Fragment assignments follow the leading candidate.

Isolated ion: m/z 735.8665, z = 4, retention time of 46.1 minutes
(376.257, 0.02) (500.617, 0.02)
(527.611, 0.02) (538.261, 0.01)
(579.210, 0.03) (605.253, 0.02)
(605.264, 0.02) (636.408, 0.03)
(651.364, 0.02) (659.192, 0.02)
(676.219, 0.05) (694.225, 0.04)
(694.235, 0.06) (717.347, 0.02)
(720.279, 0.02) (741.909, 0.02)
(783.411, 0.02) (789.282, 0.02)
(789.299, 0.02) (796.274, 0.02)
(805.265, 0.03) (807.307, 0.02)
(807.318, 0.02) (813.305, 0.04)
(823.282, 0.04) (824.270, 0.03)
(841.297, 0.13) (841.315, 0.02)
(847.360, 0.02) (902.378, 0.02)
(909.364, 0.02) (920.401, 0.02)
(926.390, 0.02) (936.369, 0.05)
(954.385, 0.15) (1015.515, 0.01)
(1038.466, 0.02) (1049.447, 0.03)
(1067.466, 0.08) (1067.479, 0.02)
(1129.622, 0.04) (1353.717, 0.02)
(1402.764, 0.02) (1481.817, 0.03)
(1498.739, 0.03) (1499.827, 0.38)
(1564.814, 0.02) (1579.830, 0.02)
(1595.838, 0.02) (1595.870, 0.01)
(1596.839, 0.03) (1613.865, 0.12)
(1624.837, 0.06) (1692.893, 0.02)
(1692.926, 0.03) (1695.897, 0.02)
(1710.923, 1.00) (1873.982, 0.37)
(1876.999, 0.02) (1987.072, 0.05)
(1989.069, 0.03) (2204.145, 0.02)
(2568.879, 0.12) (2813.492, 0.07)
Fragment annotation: y3 +KTK = 376.257, y5 +FI = 636.408, y9 = 1129.622, y11^2+ +TA = 651.364, y12 +T = 1402.764, y13 +P = 1499.827, y13^3+ = 500.617, y14 +N = 1613.865, y15 +P = 1710.923, y16 +Y = 1873.982, y17 +I = 1987.072, b5 = 579.210, b6 +D = 694.235, b7 +F = 841.297, b8 +I = 954.385, b9 +I = 1067.466, y13-H2O = 1481.817, y13-NH3^2+ = 741.909, y14-H2O = 1595.838, y14-NH3 = 1596.839, y15-H2O = 1692.893, b6-H2O = 676.219, b7-H2O = 823.282, b7-NH3 = 824.270, b8-H2O = 936.369, b9-H2O = 1049.447, a7 = 813.305, a8 = 926.390
Suggested sequence: FSDNDDFIIYPNPTTAHQDIFIKTK
How sure: 99%
Formula: C135H198N32O42; Monoisotopic mass: 2939.4341 Da; Error: +0.9 ppm; Intensity explained: 76%; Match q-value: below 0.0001; Neutral mass: 2939.437 Da; Order not shown by the fragments: F1-D5, T15-A16, H17-I20, F21-I22, K23-K25

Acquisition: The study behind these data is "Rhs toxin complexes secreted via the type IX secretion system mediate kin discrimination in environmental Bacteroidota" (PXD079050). The sample material stems from Chryseobacterium nematophagum. Sample conditions: material: culture supernatant (secreted proteins); genotype: wild type; time: overnight culture; extract: TCA precipitation. Proteins were subjected to digestion with trypsin. The peptides were measured on timsTOF HT.